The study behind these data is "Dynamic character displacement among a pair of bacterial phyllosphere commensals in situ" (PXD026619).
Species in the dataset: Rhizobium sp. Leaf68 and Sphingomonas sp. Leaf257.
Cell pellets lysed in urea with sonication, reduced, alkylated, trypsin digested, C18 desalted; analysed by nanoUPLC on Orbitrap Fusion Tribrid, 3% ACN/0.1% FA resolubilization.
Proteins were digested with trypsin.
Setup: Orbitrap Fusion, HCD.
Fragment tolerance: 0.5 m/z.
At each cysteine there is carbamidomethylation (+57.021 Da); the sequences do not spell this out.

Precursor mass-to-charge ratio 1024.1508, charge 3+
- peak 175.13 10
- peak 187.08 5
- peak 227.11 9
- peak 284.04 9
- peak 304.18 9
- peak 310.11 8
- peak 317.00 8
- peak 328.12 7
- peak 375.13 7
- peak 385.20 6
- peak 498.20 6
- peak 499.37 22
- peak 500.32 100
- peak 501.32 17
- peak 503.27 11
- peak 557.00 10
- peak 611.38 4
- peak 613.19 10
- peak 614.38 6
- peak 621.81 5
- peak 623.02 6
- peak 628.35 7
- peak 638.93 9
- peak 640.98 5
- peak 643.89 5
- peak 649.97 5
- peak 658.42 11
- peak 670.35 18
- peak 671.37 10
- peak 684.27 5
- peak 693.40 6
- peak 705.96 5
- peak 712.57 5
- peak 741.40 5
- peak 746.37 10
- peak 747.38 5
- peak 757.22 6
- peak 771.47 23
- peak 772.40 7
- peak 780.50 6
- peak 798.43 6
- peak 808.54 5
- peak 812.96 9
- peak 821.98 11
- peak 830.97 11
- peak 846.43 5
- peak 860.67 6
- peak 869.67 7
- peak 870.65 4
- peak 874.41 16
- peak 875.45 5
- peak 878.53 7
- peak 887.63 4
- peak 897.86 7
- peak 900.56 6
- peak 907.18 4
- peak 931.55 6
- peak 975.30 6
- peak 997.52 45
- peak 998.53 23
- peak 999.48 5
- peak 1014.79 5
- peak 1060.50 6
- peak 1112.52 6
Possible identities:
  RFAQGGEGAGEDTGPETLGQDPETGLPVER - almost certain
Modifications: none
Molecular formula: C128H200N38O50
Intensity explained: 71%
Bond coverage: 18 of 29
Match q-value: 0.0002
Precursor neutral mass: 3069.431 Da
Labelled peaks:
y1	175.13
y2 or b2	304.18
b3	375.13
y3-18	385.20
y9^2	499.37
y4	500.32
y4 isotope	501.32
b4	503.27
y10^2	557.00
b13^2	638.93
b14-18^2	658.42
y6	670.35
y6 isotope	671.37
y13^2	705.96
b7	746.37
b7 isotope	747.38
y7	771.47
y7 isotope	772.40
b16^2	780.50
b17-18^2	821.98
b17^2	830.97
a9	846.43
y16^2	869.67
b9	874.41
b9 isotope	875.45
b18^2	887.63
y17^2	897.86
y8	900.56
b10	931.55
y9	997.52
y9 isotope	998.53
b11	1060.50
y10	1112.52